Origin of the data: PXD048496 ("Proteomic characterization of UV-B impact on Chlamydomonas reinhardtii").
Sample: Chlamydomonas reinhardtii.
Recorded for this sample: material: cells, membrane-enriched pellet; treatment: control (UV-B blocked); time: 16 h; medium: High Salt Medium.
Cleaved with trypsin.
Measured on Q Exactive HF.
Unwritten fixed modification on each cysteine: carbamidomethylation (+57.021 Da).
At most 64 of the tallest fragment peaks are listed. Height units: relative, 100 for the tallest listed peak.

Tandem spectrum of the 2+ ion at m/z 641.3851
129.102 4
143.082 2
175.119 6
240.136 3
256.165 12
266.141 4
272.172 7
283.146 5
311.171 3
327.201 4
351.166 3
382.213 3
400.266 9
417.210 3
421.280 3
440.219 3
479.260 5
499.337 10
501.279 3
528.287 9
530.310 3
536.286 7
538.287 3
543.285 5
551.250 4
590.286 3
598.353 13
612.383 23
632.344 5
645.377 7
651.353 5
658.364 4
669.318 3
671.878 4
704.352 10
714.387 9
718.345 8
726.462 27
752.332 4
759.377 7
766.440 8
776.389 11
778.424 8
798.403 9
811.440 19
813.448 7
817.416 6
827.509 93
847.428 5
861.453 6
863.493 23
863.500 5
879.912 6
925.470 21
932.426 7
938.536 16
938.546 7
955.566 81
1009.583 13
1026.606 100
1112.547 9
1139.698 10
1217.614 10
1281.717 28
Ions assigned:
ion	m/z
y1	175.119
y2	272.172
y3	400.266
y4	499.337
y6	726.462
y7	827.509
y8	955.566
y9	1026.606
y10	1139.698
b2	143.082
b3	256.165
b4	327.201
y8-17	938.546
y9-17	1009.583
Possible sequences:
- AALAQTNIVKPR | 0.99
Elemental formula: C56H100N18O16 | Calculated monoisotopic mass: 1280.7565 Da | Species: Chlamydomonas reinhardtii
Probably mixed in: AAPAAAEPPAAAAPPAPPKEK (3+), giving b3 240.136, b4 311.171, y5 598.353, y7 766.440, b9 776.389, b10 847.428, y8 863.500